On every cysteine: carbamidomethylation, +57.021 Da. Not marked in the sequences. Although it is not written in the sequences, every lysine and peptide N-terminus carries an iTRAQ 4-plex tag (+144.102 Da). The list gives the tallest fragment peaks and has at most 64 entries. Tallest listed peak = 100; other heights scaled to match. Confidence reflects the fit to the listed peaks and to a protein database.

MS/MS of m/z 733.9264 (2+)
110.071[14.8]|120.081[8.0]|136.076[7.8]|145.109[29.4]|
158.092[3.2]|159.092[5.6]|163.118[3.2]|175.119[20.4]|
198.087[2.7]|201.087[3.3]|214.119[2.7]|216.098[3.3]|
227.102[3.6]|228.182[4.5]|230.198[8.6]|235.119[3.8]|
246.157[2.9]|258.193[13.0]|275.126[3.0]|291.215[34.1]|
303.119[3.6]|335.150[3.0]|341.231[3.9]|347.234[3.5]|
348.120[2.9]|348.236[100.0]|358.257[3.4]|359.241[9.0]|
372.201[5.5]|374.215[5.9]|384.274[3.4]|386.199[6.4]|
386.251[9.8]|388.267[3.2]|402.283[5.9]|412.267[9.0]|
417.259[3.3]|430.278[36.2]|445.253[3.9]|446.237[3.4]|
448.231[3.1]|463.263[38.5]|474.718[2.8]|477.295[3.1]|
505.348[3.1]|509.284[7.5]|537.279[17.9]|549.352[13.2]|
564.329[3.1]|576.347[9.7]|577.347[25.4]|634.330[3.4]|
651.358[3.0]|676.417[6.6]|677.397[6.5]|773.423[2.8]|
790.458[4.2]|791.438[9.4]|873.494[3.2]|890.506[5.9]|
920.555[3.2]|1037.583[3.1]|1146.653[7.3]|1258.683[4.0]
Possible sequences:
1. LTAFVNTLN(+0.98)GK | 99%
Modified residues: deamidation on N9
Backbone bonds with an ion: 10 of 10
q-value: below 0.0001
Protein's organism: Mus musculus
Residues the ladder does not order: none
Fragment annotation: imm(F) = 120.081; whole tag = 145.109; int(NT-H2O) = 198.087; int(VN) = 214.119; int(NT) = 216.098; a1 = 230.198; b1 = 258.193; y1 = 291.215; b2-H2O = 341.231; y2 = 348.236; b2 = 359.241; a3 = 402.283; b3-H2O = 412.267; b3 = 430.278; y3-H2O = 445.253; y3-NH3 = 446.237; y3 = 463.263; a4 = 549.352; y4 = 576.347; b4 = 577.347; b5 = 676.417; y5 = 677.397; b6 = 790.458; y6 = 791.438; b7-H2O = 873.494; y7 = 890.506; y8 = 1037.583

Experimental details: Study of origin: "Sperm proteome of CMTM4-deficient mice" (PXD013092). This sample is of Mus musculus origin. The digest was prepared with trypsin. Analysis was carried out on Q Exactive.